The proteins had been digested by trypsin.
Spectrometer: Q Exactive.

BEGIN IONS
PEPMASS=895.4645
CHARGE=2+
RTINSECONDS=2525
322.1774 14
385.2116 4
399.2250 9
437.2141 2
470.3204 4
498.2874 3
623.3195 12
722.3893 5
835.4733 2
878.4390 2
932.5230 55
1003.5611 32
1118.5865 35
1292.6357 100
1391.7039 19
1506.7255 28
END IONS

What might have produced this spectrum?
GILDVC[Propionamide]DAPLVSVDFR (confidence 0.90)

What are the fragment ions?
ion	m/z
y11+	1292.64
y8+	932.52
y10+	1118.59
y9+	1003.56
y13+	1506.73
y12+	1391.70
y5+	623.32
b4+	399.23
y6+	722.39
b5+	498.29
y7+	835.47
y3+	437.21

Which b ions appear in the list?
b4 and b5.

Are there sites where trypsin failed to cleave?
Zero.

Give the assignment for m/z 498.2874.
m/z 498.2874 represents b5+, namely the first 5 residues (GILDV), charge 1+.